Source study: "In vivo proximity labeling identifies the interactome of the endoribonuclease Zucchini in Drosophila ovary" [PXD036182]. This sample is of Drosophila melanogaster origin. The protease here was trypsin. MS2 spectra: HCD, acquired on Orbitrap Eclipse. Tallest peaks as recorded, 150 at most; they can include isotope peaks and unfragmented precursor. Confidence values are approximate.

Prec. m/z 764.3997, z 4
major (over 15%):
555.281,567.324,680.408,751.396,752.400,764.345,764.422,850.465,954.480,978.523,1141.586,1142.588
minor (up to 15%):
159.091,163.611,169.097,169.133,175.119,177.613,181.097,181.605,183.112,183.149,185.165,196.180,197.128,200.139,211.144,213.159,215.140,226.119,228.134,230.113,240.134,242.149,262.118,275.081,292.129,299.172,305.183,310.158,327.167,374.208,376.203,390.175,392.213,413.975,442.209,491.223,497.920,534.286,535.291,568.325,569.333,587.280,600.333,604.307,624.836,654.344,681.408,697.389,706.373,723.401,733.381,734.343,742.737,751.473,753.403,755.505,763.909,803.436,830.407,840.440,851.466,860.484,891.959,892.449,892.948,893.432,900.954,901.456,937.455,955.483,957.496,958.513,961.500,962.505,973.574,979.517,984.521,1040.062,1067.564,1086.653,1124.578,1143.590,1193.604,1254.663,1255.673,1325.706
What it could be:
#1 KGGPGGIIC(+57.02)NIGSVTGFNAIYQVPVYSGTK	99%
Formula: C137H216N36O41S; Calculated monoisotopic mass: 3053.5644 Da; Matched intensity: 70%; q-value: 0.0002; Order taken from the database: K1-I7, S13-T15, G16-N18, G28-K30
Interpreted peaks: 305.183 y3 +GTK, 392.213 y4 +S, 555.281 y5 +Y, 654.344 y6 +V, 751.396 y7 +P, 376.203 y7(2+), 850.465 y8 +V, 978.523 y9 +Q, 1141.586 y10 +Y, 1254.663 y11 +I, 1325.706 y12 +A, 567.324 b7, 680.408 b8 +I, 840.440 b9 +C(+57.02), 954.480 b10 +N, 1067.564 b11 +I, 534.286 b11(2+), 1124.578 b12 +G, 706.373 b15(2+) +SVT, 900.954 b19(2+), 957.496 b20(2+) +I, 733.381 y7-H2O, 961.500 y9-NH3, 169.097 b2-NH3, 226.119 b3-NH3, 937.455 b10-NH3, 1193.604 b13-H2O, 892.449 b19-NH3(2+), 169.133 internal VP-CO, 197.128 internal VP, 200.139 internal NI-CO, 228.134 internal NI, 262.118 internal FN, 275.081 internal C(+57.02)N, 292.129 internal YQ, 299.172 internal NAI, 390.175 internal GFNA, 568.325 b7 isotope, 569.333 b7 2nd isotope, 681.408 b8 isotope, 752.400 y7 isotope, 753.403 y7 2nd isotope, 851.466 y8 isotope, 892.948 b19-NH3(2+) isotope, 901.456 b19(2+) isotope, 955.483 b10 isotope, 962.505 y9-NH3 isotope, 1142.588 y10 isotope, 1143.590 y10 2nd isotope, 1255.673 y11 isotope